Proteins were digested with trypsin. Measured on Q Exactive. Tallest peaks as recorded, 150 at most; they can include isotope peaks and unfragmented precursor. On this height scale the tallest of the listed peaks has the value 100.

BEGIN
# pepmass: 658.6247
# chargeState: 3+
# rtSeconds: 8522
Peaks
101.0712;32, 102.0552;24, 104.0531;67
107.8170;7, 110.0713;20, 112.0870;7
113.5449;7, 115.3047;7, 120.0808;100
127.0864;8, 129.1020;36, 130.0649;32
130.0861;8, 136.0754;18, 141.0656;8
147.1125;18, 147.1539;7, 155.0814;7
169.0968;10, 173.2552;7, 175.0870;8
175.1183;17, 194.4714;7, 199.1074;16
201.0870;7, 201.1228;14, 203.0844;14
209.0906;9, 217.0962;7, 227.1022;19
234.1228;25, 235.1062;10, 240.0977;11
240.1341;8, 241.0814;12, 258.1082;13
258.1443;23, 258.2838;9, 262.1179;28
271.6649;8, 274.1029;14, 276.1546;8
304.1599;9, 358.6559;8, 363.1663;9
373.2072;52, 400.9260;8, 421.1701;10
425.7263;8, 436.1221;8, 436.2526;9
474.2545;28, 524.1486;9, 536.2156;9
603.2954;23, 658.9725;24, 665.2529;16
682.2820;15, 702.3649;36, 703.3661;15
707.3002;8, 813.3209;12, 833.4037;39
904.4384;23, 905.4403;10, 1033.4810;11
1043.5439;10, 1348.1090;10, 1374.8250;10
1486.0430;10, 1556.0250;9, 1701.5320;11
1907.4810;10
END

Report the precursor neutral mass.
The m/z less the proton mass (1.00728), all multiplied by 3, is 1972.852 Da.

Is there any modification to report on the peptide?
None to report.

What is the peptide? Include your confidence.
NFTGDFMQEAMVETPEK
Probability correct: 99%

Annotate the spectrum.
120.08 immonium F, 104.05 immonium M, 373.21 y3, 833.40 y7, 702.36 y6, 129.10 y1-H2O, 101.07 immonium Q, 474.25 y4, 262.12 b2, 234.12 a2, 102.06 immonium E, 258.14 y2-H2O, 603.30 y5, 904.44 y8, 227.10 internal PE, 147.11 y1, 665.25 b6-NH3, 199.11 internal TP, 703.37 y6 M+1, 682.28 b6, 274.10 internal TGD, 203.08 internal AM, 258.11 internal QE, 813.32 b7, 1033.48 y9, 240.10 internal QE-H2O, 905.44 y8 M+1, 421.17 internal FTGD, 536.22 internal FMQE, 363.17 b3, 209.09 internal PE-H2O, 276.15 y2, 130.09 y1-NH3, 201.09 internal EA